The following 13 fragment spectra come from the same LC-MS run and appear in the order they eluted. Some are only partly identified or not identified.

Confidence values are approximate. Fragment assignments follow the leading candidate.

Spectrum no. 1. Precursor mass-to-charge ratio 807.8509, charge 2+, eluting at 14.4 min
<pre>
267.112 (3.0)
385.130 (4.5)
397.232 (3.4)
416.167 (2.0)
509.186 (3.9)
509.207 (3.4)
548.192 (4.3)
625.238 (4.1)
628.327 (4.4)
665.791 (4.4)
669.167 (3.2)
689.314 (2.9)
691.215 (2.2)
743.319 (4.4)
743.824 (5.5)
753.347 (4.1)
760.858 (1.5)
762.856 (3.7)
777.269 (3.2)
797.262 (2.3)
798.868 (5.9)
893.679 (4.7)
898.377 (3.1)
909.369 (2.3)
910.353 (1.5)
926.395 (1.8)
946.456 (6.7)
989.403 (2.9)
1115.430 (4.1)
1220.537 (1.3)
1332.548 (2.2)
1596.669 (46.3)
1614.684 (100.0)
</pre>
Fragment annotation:
689.314	y5
946.456	y8 +GSI
1220.537	y10 +NC[Carbamidomethyl]
743.319	y12++ +HQ
267.112	b2 +EH
509.207	b4 +QN
926.395	b8
665.791	y11-H2O++
909.369	b8-NH3
1614.684	p
743.824	y12++ isotope
Best candidate: EHQNC[Carbamidomethyl]GSIYYESK (confidence 90%)
Calculated mass: 1613.6780 Da
Matched intensity: 54%
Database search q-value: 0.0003
Source protein: Caldesmon (SAMN05444388_102150, A0A1M5IMA4)
Protein positions: 283-295
Observed mass: 1613.687 Da
Residues the ladder does not order: G6-I8, Y9-K13

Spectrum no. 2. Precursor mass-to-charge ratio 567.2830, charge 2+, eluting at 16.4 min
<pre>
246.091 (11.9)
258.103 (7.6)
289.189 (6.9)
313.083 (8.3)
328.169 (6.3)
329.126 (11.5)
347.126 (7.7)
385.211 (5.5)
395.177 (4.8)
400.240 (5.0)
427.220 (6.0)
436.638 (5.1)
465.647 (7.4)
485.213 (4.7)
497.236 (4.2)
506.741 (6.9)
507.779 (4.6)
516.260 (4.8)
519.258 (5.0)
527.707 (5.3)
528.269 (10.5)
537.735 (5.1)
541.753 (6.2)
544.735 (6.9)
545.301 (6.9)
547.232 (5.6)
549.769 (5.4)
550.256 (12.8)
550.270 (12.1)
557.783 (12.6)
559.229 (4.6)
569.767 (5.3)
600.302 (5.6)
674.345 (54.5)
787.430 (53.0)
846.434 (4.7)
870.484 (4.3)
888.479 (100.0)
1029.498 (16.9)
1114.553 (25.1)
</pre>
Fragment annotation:
289.189	y3 +AAK
545.301	y5 +QQ
674.345	y6 +E
787.430	y7 +I
888.479	y8 +T
246.091	b2 +NM
385.211	y7-H2O++
329.126	b3-H2O
Best candidate: NMTIEQQAAK (confidence 99%)
Calculated mass: 1132.5547 Da
Matched intensity: 51%
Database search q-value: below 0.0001
Source protein: Inosine-5'-monophosphate dehydrogenase (guaB, A0A1M7C5P0)
Protein positions: 77-86
Observed mass: 1132.551 Da
Residues the ladder does not order: N1-M2, A8-K10

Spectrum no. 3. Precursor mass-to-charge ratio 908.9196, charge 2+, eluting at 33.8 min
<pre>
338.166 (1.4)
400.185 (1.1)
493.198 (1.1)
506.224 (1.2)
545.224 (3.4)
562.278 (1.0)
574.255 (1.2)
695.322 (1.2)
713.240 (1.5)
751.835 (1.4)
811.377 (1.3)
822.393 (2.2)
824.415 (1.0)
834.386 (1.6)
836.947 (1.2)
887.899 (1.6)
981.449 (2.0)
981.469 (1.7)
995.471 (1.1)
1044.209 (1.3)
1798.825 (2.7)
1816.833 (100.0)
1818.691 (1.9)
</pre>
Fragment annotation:
562.278	y4
834.386	y7 +SQG
981.449	y8 +F
751.835	y12++
545.224	b5
1816.833	p
Best candidate: SINDDYKFSQGVQC[Carbamidomethyl]R (confidence 90%)
Calculated mass: 1815.8210 Da
Matched intensity: 82%
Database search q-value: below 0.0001
Source protein: T9SS C-terminal target domain-containing protein (SAMN05444388_108162, A0A1M6PPE8)
Protein positions: 237-251
Observed mass: 1815.825 Da
Residues the ladder does not order: S1-N3, Y6-K7, S9-G11, V12-R15

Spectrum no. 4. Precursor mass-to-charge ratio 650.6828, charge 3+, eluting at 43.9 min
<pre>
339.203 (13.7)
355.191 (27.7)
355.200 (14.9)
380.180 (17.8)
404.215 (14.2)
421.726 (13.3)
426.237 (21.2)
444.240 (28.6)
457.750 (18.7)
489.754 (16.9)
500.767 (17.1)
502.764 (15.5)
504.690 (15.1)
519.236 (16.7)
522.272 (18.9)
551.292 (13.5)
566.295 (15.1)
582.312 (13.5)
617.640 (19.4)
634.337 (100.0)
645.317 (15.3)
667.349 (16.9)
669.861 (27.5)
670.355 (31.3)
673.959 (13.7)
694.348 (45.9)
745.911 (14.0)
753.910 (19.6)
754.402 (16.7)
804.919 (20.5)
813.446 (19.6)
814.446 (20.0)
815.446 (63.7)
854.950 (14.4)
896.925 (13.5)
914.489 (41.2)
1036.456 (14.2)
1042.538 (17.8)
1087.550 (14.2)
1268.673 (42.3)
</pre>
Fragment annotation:
404.215	y4
813.446	y8
914.489	y9 +T
457.750	y9++
1042.538	y10 +Q
634.337	y12++ +PQ
669.861	y13++ +A
753.910	y15++ +PA
854.950	y17++ +TT
444.240	b5
426.237	b5-H2O
814.446	y8 isotope
Best candidate: AAVTTPAAPQQTPAQLAADK (confidence 90%)
Calculated mass: 1949.0218 Da
Matched intensity: 37%
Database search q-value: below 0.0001
Source protein: Protein involved in gliding motility SprD (SAMN05444388_108159, A0A1M5RII7)
Protein positions: 511-530
Observed mass: 1949.027 Da
Residues the ladder does not order: A1-V3, P6-A7, P9-Q10, P13-L16, A17-K20

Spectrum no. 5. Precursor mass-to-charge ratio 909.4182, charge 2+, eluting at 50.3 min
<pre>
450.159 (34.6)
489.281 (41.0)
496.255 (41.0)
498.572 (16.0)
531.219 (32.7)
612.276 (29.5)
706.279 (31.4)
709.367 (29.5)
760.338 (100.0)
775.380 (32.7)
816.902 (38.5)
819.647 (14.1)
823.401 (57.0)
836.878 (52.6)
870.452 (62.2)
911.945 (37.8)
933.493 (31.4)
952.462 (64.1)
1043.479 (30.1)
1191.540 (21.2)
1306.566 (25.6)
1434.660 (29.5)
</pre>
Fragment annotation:
823.401	y8
1043.479	y10 +GY
760.338	y14++
816.902	y15++ +L
775.380	b7
496.255	b5-H2O
Best candidate: GQLSQNFGYDGYNAGVK (confidence 90%)
Calculated mass: 1816.8380 Da
Matched intensity: 35%
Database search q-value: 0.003
Source protein: Starch-binding associating with outer membrane (SAMN05444388_11444, A0A1M5ULH3)
Protein positions: 636-652
Observed mass: 1816.822 Da
Residues the ladder does not order: G1-Q2, S4-F7, G8-Y9, D10-K17

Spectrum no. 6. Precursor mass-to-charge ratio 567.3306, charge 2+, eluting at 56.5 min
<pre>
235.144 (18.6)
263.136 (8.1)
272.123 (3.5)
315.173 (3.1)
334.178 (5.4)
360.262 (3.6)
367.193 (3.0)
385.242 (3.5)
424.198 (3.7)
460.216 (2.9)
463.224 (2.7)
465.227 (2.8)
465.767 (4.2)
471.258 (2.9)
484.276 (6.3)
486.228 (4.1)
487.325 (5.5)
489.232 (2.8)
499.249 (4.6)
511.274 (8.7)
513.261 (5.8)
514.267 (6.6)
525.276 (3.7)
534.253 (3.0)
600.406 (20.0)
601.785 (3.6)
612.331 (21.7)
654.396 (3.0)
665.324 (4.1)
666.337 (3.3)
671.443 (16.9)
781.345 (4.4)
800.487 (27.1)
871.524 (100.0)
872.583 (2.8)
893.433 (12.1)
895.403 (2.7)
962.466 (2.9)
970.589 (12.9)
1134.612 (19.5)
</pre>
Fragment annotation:
487.325	y4
600.406	y5 +I
671.443	y6 +A
800.487	y7 +E
871.524	y8 +A
970.589	y9 +V
263.136	b2 +YV
334.178	b3 +A
463.224	b4 +E
534.253	b5 +A
235.144	a2
272.123	internal AEA
Best candidate: YVAEAIQVLK (confidence 99%)
Calculated mass: 1132.6492 Da
Matched intensity: 59%
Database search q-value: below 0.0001
Source protein: Fused isobutyryl-CoA mutase (icmF, A0A1J7CIH4)
Protein positions: 277-286
Observed mass: 1132.647 Da
Residues the ladder does not order: Q7-K10

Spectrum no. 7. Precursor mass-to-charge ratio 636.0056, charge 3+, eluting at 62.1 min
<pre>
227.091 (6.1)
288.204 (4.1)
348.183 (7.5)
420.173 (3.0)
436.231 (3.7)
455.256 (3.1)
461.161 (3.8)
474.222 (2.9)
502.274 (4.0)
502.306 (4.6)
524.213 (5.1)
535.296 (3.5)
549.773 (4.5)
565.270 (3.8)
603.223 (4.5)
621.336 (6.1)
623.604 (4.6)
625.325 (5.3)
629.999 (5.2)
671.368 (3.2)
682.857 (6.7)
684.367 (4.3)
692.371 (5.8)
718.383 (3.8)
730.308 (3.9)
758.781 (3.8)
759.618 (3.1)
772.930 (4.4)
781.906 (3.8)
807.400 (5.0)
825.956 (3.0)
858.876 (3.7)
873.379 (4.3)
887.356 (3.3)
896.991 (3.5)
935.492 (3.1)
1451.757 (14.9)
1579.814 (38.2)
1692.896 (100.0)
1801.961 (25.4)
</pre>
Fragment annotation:
288.204	y2 +LR
692.371	y6
807.400	y7 +D
935.492	y8 +K
682.857	y12++
1451.757	y13 +S
1579.814	y14 +Q
1692.896	y15 +L
455.256	b4
781.906	y14-NH3++
625.325	b6-H2O
629.999	p-H2O+++
Best candidate: NVLQSTLTNKDGAFELR (confidence 98%)
Calculated mass: 1904.9956 Da
Matched intensity: 59%
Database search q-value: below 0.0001
Source protein: CarboxypepD_reg-like domain-containing protein (SAMN05444388_102348, A0A1M5J1J0)
Protein positions: 149-165
Observed mass: 1904.995 Da
Residues the ladder does not order: N1-V2, T6-N9, G12-E15, L16-R17

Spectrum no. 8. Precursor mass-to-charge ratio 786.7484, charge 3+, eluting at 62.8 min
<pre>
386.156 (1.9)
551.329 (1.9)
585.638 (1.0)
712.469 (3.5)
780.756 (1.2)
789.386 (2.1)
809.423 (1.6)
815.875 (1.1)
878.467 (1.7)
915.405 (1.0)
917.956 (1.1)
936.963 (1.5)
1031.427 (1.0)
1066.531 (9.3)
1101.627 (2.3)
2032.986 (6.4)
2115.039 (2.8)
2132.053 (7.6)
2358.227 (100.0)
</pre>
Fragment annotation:
712.469	y6
1101.627	y9 +PEY
809.423	y13++
2032.986	y16 +YDH
2132.053	y17 +V
1066.531	y17++
2115.039	y17-NH3
2358.227	p
Best candidate: IIVYDHNC[Carbamidomethyl]NKPEYPLTILR (confidence 90%)
Calculated mass: 2357.2202 Da
Matched intensity: 90%
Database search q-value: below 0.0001
Source protein: Glucosylceramidase (SAMN05444388_101367, A0A1M5GEC4)
Protein positions: 258-276
Observed mass: 2357.223 Da
Residues the ladder does not order: Y4-H6, N7-K10, P11-Y13, P14-R19

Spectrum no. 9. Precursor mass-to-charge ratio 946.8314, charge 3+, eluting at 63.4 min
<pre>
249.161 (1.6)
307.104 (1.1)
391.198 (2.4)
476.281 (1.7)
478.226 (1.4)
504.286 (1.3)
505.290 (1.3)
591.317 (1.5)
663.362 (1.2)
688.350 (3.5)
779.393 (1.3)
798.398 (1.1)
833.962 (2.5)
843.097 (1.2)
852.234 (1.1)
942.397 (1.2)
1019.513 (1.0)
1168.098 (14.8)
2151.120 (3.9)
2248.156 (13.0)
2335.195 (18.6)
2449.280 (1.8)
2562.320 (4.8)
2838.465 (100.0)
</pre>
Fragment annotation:
688.350	y6
663.362	y12++
2335.195	y21
1168.098	y21++
2562.320	y23 +NI
391.198	b3 +LYN
504.286	b4 +I
591.317	b5 +S
1019.513	b18++
2151.120	b19 +I
2248.156	b20 +P
249.161	a2
2838.465	p
478.226	internal YNIS
Best candidate: LYNISPGYQHPKDPNSLLIPTDVEK (confidence 90%)
Calculated mass: 2837.4600 Da
Matched intensity: 92%
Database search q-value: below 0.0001
Source protein: TonB-dependent receptor, plug (Fjoh_1438, A5FJZ8)
Protein positions: 545-569
Observed mass: 2837.472 Da
Residues the ladder does not order: L1-Y2, P6-D13, P14-L18, T21-K25

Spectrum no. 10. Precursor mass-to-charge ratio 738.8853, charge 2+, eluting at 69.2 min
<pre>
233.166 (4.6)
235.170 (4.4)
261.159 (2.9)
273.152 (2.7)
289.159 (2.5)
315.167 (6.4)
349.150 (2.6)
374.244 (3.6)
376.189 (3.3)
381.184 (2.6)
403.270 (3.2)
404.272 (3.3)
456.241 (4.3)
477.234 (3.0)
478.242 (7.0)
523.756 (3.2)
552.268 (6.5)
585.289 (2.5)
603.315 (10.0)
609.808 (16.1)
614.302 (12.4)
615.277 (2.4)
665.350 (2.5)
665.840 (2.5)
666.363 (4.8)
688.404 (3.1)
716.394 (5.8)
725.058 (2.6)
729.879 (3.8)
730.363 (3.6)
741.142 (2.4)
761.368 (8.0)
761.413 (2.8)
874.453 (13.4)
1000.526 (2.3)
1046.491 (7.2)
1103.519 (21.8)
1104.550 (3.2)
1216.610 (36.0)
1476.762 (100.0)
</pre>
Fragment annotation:
289.159	y2 +NR
477.234	y4 +ST
614.302	y5 +H
761.368	y6 +F
381.184	y6++
874.453	y7 +L
1046.491	y9 +GD
523.756	y9++
1103.519	y10 +G
552.268	y10++
1216.610	y11 +I
665.350	y12++ +L
261.159	b2 +FL
374.244	b3 +I
603.315	b6 +GGD
716.394	b7 +L
1000.526	b9 +FH
233.166	a2
688.404	a7
729.879	p-H2O++
730.363	p-NH3++
1476.762	p
376.189	internal DLF
Best candidate: FLIGGDLFHSTNR (confidence 99%)
Calculated mass: 1475.7521 Da
Matched intensity: 78%
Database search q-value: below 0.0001
Source protein: TonB-dependent siderophore receptor (Fjoh_4221, A5FC34)
Protein positions: 452-464
Observed mass: 1475.756 Da
Residues the ladder does not order: G5-D6, S10-T11, N12-R13

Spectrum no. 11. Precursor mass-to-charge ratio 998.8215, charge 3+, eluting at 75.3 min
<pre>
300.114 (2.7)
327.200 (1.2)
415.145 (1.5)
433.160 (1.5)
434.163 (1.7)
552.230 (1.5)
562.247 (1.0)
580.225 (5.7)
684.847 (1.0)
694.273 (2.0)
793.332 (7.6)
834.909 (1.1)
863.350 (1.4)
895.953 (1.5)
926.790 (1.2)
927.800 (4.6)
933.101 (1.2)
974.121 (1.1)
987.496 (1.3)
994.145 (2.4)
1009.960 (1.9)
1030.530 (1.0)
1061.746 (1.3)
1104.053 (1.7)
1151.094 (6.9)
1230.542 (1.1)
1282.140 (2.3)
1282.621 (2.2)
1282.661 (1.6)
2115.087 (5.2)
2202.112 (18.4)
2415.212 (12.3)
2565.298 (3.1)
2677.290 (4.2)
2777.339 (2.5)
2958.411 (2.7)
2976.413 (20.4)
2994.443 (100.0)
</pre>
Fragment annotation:
2115.087	y18
2202.112	y19 +S
1151.094	y20++ +V
2415.212	y21 +N
2677.290	y23 +DF
926.790	y24+++ +T
433.160	b4
580.225	b5 +F
694.273	b6 +N
793.332	b7 +V
300.114	b3-H2O
415.145	b4-H2O
863.350	b8-NH3
552.230	a5
2994.443	p
Best candidate: DTTDFNVSNIVFASDFTDETKKPFQK (confidence 60%)
Observed mass: 2993.443 Da

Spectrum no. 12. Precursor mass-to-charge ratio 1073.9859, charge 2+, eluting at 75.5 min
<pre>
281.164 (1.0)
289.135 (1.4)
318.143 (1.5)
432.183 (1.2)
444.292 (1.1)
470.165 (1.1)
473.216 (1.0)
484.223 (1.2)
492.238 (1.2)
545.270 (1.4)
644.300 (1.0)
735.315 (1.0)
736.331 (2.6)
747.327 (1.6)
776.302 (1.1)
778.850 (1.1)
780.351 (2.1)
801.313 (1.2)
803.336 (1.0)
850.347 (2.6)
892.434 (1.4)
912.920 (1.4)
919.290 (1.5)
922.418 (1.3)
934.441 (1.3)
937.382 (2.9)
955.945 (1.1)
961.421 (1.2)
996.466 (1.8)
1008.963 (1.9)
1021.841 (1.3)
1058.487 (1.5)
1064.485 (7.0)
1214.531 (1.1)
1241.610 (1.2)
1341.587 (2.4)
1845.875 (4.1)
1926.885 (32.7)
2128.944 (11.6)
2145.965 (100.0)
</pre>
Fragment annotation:
492.238	y3 +WMR
735.315	y5 +DQ
850.347	y6 +D
937.382	y7 +S
1341.587	y10 +QYL
1926.885	y15
318.143	b3 +GYP
545.270	b5 +IN
934.441	b8 +NFQ
289.135	y2-NH3
Best candidate: GYPINNFQYLSDDQWMR (confidence 99%)
Calculated mass: 2145.9578 Da
Matched intensity: 24%
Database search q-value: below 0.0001
Source protein: RagB/SusD domain protein (Fjoh_3801, A5FDB1)
Protein positions: 49-65
Observed mass: 2145.957 Da
Residues the ladder does not order: G1-Y2, I4-N5, N6-F7, Y9-L10, D13-Q14, W15-R17

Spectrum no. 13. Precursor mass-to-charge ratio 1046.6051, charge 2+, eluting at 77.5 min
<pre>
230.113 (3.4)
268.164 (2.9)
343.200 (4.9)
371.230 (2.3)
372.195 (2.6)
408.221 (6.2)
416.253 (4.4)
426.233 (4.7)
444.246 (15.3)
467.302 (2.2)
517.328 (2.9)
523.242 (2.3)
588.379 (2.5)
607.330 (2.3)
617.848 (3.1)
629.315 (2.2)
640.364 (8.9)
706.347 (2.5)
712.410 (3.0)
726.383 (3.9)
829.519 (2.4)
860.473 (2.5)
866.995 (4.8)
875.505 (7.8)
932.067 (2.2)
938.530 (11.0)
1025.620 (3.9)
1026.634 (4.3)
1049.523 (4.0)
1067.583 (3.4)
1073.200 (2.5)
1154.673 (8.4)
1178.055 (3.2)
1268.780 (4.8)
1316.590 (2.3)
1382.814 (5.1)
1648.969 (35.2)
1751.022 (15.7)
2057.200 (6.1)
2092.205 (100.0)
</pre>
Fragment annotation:
517.328	y5
588.379	y6 +A
829.519	y8 +QL
1025.620	y10 +PV
1154.673	y11 +E
1648.969	y16
875.505	y17++ +T
932.067	y18++ +I
230.113	b3 +TGA
343.200	b4 +I
444.246	b5 +T
640.364	b7 +PV
938.530	b10 +ANL
1067.583	b11 +E
866.995	y17-NH3++
426.233	b5-H2O
416.253	a5
2092.205	p
268.164	internal PVA
371.230	internal GTIV
Best candidate: TGAITPVANLEPVQLAGTIVK (confidence 90%)
Calculated mass: 2091.1940 Da
Matched intensity: 74%
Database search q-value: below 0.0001
Source protein: DNA ligase (ligA, A5FE87)
Protein positions: 329-349
Observed mass: 2091.196 Da
Residues the ladder does not order: T1-A3, P6-V7, A8-L10, P12-V13, Q14-L15, G17-K21

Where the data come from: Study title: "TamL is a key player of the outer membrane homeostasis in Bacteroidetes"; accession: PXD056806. The sample was taken from Flavobacterium johnsoniae. The study asks what the TamA-like lipoprotein TamL does in the Bacteroidota Flavobacterium johnsoniae, using an IPTG-controlled TamL depletion strain. Cells were grown with IPTG (TamL expressed) or without it (TamL depleted), and outer membrane fractions and outer membrane vesicles were compared by label-free proteomics, with lipidomics and pull-downs as further analyses. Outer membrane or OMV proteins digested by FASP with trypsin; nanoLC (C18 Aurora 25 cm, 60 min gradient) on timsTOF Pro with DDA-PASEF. The sample: medium: CYE medium. Digestion protease: trypsin. Instrument for these spectra: timsTOF Pro.